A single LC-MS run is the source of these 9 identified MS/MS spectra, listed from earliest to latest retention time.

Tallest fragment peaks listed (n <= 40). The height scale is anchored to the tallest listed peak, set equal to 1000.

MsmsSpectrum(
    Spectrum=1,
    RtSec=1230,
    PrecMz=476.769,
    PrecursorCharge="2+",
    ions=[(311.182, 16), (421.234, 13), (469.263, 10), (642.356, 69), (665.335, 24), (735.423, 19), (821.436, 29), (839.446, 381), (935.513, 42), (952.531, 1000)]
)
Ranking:
- GPRPGAERL (prob. 90%)
Molecular formula: C40H69N15O12; Monoisotopic mass: 951.5250 Da; Source protein: NAD(+) hydrolase SARM1 (SARM1, Q6SZW1); Order not shown by the fragments: G1-R3, P4-E7
Fragment assignments:
311.182 → b3
642.356 → y6
665.335 → b7
821.436 → b8
952.531 → p

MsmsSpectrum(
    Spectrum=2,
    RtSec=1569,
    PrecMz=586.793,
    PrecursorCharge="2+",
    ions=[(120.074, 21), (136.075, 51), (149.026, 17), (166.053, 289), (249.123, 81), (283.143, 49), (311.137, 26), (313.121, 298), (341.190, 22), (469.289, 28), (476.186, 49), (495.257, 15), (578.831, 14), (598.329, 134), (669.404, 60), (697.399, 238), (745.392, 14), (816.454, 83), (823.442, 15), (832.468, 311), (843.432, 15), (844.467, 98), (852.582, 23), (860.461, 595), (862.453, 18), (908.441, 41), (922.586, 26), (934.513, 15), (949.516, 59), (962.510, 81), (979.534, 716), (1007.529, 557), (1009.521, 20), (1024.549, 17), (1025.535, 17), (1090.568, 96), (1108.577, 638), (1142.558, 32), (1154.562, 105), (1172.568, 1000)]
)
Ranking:
- SPRKEVYFM(+15.99) (prob. 99%)
Molecular formula: C53H81N13O15S; Monoisotopic mass: 1171.5696 Da; Source protein: Phosphatidylinositol 5-phosphate 4-kinase type-2 alpha (PIP4K2A, P48426); Order not shown by the fragments: S1-R3
Fragment assignments:
136.075 → Imm-Y
166.053 → y1
249.123 → y2-CH4SO
313.121 → y2
341.190 → b3
469.289 → b4
476.186 → y3
598.329 → b5
669.404 → a6
697.399 → b6
832.468 → a7
843.432 → b7-NH3
860.461 → b7
979.534 → a8
1007.529 → b8
1172.568 → p

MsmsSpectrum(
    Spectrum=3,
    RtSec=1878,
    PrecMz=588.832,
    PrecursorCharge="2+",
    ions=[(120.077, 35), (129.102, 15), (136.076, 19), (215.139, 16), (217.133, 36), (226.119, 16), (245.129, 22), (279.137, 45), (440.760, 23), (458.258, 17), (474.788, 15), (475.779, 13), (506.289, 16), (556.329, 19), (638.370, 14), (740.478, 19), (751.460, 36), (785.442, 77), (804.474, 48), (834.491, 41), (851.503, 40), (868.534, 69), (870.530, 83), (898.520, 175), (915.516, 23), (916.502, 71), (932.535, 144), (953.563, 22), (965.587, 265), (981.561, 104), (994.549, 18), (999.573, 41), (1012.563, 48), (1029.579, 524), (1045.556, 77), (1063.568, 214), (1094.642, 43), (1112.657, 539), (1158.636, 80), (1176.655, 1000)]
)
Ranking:
- FPQQRKIM(+15.99)L (prob. 99%)
Molecular formula: C53H89N15O13S; Monoisotopic mass: 1175.6485 Da; Source protein: Dystrobrevin beta (DTNB, O60941); Order not shown by the fragments: Q4-K6
Fragment assignments:
215.139 → y2-CH4SO
217.133 → a2
245.129 → b2
279.137 → y2
440.760 → b7-H2O++
458.258 → y7-NH3++
638.370 → PQQRK internal
740.478 → y6-CH4SO
751.460 → PQQRKI internal
785.442 → b6
804.474 → y6
868.534 → y7-CH4SO
870.530 → a7
898.520 → b7
915.516 → y7-NH3
932.535 → y7
965.587 → y8-CH4SO
981.561 → b8-CH4SO
1012.563 → y8-NH3
1029.579 → y8
1045.556 → b8
1176.655 → p

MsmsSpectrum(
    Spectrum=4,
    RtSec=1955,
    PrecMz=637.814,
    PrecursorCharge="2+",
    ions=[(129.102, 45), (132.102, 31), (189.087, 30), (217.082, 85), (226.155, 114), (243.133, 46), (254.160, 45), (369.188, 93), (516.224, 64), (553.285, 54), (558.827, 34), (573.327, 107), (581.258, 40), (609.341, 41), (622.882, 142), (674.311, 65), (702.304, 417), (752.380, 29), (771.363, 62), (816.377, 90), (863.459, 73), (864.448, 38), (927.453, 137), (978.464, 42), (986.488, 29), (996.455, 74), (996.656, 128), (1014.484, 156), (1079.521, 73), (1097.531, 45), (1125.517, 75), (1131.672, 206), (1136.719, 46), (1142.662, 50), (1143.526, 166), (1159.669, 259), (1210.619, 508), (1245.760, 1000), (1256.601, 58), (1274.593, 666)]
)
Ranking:
- RPDM(+15.99)WPKSEL (prob. 99%)
Molecular formula: C56H87N15O17S; Monoisotopic mass: 1273.6125 Da; Source protein: Transformation/transcription domain-associated protein (TRRAP, Q9Y4A5); Order not shown by the fragments: R1-P2, P6-K7
Fragment assignments:
132.102 → y1
243.133 → y2-H2O
254.160 → b2
369.188 → b3
516.224 → b4
573.327 → y5
674.311 → a5
702.304 → b5
863.459 → b7-CH4SO
927.453 → b7
986.488 → a8
1014.484 → b8
1079.521 → b9-CH4SO
1125.517 → b9-H2O
1143.526 → b9

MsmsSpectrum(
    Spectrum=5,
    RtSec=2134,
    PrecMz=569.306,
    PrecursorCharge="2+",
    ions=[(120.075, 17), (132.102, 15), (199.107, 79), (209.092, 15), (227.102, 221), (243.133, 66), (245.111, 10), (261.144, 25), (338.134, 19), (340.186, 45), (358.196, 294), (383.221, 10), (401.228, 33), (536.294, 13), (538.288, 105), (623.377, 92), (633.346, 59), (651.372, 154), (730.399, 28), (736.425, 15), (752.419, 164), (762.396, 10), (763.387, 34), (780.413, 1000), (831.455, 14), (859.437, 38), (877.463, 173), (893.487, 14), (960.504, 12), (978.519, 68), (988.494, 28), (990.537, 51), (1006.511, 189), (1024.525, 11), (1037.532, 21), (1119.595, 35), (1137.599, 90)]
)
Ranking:
- FPRHIEPEL (prob. 99%)
Molecular formula: C53H80N14O14; Monoisotopic mass: 1136.5978 Da; Source protein: Vacuolar fusion protein CCZ1 homolog (CCZ1, P86791); Order not shown by the fragments: none
Fragment assignments:
132.102 → y1
199.107 → EP-CO internal
209.092 → EP-H2O internal
227.102 → EP internal
243.133 → y2-H2O
261.144 → y2
340.186 → y3-H2O
358.196 → y3
383.221 → b3-H2O
401.228 → b3
536.294 → RHIE internal
538.288 → b4
623.377 → a5
633.346 → PRHIE internal
651.372 → b5
730.399 → PRHIEP internal
752.419 → a6
762.396 → b6-H2O
763.387 → b6-NH3
780.413 → b6
877.463 → b7
893.487 → y7
978.519 → a8
988.494 → b8-H2O
990.537 → y8
1006.511 → b8
1137.599 → p

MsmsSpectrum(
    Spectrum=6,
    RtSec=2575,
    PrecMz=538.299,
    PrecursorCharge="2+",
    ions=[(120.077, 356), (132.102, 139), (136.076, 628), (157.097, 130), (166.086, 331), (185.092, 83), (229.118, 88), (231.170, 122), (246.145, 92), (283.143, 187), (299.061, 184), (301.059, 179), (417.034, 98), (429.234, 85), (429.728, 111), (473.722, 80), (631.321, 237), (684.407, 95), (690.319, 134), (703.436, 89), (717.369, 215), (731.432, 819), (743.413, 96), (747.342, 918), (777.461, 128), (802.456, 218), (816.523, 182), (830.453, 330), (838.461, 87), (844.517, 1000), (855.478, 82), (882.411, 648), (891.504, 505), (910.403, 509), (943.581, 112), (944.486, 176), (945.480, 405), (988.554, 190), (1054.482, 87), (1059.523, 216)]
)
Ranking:
- SPNYRVINI (prob. 99%)
Molecular formula: C48H78N14O14; Monoisotopic mass: 1074.5822 Da; Source protein: Prolyl endopeptidase (PREP, P48147); Order not shown by the fragments: Y4-V6
Fragment assignments:
132.102 → y1
136.076 → Imm-Y
157.097 → a2
185.092 → b2
229.118 → y2-NH3
246.145 → y2
717.369 → b6
777.461 → y6
802.456 → a7
830.453 → b7
891.504 → y7
944.486 → b8
988.554 → y8

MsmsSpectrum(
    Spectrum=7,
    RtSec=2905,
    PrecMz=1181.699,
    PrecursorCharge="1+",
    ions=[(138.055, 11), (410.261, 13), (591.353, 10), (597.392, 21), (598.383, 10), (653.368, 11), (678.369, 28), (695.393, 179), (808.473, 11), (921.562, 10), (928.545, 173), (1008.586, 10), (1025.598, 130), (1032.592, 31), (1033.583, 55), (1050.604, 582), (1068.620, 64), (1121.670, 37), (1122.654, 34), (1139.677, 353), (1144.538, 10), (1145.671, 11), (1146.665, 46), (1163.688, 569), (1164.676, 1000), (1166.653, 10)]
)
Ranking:
- RPRLGDLIEI (prob. 99%)
Molecular formula: C52H92N16O15; Monoisotopic mass: 1180.6928 Da; Source protein: Phospholipase A and acyltransferase 2 (PLAAT2, Q9NWW9); Order not shown by the fragments: L4-D6
Fragment assignments:
410.261 → b3
678.369 → b6-NH3
695.393 → b6
808.473 → b7
921.562 → b8
928.545 → y8
1025.598 → y9
1032.592 → b9-H2O
1033.583 → b9-NH3
1050.604 → b9
1163.688 → p-H2O
1164.676 → p-NH3

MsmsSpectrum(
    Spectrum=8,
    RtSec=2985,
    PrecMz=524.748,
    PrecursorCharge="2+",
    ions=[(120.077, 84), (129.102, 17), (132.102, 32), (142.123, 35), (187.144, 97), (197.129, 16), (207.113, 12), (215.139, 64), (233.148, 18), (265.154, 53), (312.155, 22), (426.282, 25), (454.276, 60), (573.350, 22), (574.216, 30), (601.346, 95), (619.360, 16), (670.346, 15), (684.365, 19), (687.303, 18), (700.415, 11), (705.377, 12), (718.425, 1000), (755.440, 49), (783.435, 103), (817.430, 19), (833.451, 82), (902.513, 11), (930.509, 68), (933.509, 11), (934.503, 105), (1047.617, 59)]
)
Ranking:
- M(+15.99)PEEAIETL (prob. 90%)
Molecular formula: C44H73N9O18S; Monoisotopic mass: 1047.4794 Da; Source protein: ATP-dependent DNA helicase Q4 (RECQL4, O94761); Order not shown by the fragments: M1-A5
Fragment assignments:
132.102 → y1
215.139 → y2-H2O
233.148 → y2
574.216 → b5
687.303 → b6

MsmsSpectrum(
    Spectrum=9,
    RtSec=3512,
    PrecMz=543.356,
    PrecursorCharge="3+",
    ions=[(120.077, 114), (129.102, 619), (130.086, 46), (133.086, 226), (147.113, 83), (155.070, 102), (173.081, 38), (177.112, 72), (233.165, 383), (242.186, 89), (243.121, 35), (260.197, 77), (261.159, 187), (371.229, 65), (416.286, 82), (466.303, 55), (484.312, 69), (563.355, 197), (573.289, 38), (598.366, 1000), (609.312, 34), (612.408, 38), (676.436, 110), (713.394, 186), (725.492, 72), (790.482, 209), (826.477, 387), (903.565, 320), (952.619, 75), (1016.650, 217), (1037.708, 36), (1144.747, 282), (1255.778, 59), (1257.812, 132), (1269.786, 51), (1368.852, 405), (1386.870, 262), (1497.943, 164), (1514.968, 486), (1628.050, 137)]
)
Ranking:
- LKEIKILNIFGVIK (prob. 99%)
Molecular formula: C79H138N18O18; Monoisotopic mass: 1627.0436 Da; Source protein: Transferrin receptor protein 1 (TFRC, P02786); Order not shown by the fragments: none
Fragment assignments:
129.102 → y1-H2O
130.086 → y1-NH3
147.113 → y1
177.112 → b3-H2O++
233.165 → IF-CO internal
242.186 → b2
260.197 → y2
261.159 → IF internal
371.229 → b3
416.286 → y4
466.303 → b4-H2O
484.312 → b4
563.355 → y5
612.408 → b5
676.436 → y6
725.492 → b6
790.482 → y7
903.565 → y8
952.619 → b8
1016.650 → y9
1144.747 → y10
1269.786 → b11
1368.852 → b12
1386.870 → y12
1497.943 → y13-NH3
1514.968 → y13
1628.050 → p

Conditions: The sample material stems from Homo sapiens. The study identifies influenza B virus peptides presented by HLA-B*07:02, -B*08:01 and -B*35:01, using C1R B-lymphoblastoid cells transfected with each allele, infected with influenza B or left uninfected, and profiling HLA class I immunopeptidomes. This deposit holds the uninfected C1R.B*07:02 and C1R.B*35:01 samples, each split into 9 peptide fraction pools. Conditions of this sample: strain: C1R.B*07:02; material: B-lymphoblastoid cells; genotype: transfected with HLA-B*07:02; treatment: uninfected; extract: HLA class I peptides immunopurified with W6/32 antibody; fraction: pool 8. Keep in mind that nobody digested this sample with a protease before measuring it. MS used: Q Exactive.